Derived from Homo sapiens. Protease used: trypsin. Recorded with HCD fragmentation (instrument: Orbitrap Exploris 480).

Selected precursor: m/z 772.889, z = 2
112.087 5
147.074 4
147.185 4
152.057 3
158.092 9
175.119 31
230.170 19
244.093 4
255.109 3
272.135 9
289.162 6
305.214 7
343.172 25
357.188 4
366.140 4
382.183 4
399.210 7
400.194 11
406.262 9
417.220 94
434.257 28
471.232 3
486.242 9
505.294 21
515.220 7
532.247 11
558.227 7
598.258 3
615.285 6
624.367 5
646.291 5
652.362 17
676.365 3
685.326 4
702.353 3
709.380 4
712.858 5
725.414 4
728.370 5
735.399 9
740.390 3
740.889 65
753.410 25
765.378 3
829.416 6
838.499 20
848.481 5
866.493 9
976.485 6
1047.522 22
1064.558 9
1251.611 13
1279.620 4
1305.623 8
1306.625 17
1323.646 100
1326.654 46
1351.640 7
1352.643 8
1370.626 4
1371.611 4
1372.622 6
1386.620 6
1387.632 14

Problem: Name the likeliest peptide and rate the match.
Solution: [+304.2071]-EAFTIM[+15.9949]DQNR
Estimated probability: 0.90
Other contenders: [+304.2071]-EAFTLM[+15.9949]DQNR (0.05)

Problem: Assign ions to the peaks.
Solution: imm. R-NH3 at 112.087 | y1-NH3 at 158.092 | y1 at 175.119 | y2-NH3 at 272.135 | y2 at 289.162 | cleaved tag at 305.214 | y3-H2O at 399.210 | y3-NH3 at 400.194 | a1 at 406.262 | y3 at 417.220 | b1 at 434.257 | b2 at 505.294 | y4-NH3 at 515.220 | y4 at 532.247 | y5-CH4SO at 615.285 | a3 at 624.367 | b3 at 652.362 | a4 at 725.414 | y6-CH4SO at 728.370 | b4-H2O at 735.399 | precursor-CH4SO 2+ at 740.889 | b4 at 753.410 | y7-CH4SO at 829.416 | a5 at 838.499 | b5-H2O at 848.481 | b5 at 866.493 | y8-CH4SO at 976.485 | y9-CH4SO at 1047.522 | b7-CH4SO at 1064.558 | b9-H2O at 1352.643

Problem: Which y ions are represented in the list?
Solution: y1, y2, y3 and y4.

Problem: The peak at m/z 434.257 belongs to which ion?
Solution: Ion b1 is the peak at m/z 434.257: the first residue (E), charge 1+.

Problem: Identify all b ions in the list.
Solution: b1, b2, b3, b4 and b5.